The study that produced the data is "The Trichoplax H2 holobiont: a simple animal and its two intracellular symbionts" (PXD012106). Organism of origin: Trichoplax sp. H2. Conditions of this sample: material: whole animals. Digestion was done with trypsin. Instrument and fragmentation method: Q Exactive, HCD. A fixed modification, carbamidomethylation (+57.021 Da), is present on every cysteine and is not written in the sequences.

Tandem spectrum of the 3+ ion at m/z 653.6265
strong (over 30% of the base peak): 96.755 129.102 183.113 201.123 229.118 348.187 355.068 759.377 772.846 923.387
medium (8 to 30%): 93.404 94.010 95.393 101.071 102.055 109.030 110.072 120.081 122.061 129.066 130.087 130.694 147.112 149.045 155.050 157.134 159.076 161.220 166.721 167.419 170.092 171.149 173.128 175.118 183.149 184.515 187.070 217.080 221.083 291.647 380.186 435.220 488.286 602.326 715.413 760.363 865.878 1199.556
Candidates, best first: {"IDADSEECFTEKVSGGSK": 0.90}
PTMs: only the fixed ones; Chemical formula: C80H127N21O34S; Theoretical neutral mass: 1957.8575 Da; Protein: GOLD domain-containing protein (TRIADDRAFT_38063, B3S4C9); Protein positions: 25-42; Precursor neutral mass: 1957.858 Da; Residues whose order the peaks leave open: A3-D4, S5-V13, G15-S17
Fragment annotation: 102.055 is immonium E; 120.081 is immonium F; 129.102 is y1-H2O; 130.087 is y1-NH3; 147.112 is y1; 201.123 is a2; 229.118 is b2; 348.187 is y4; 435.220 is y5; 772.846 is y14^2; 865.878 is y16^2; 923.387 is y17^2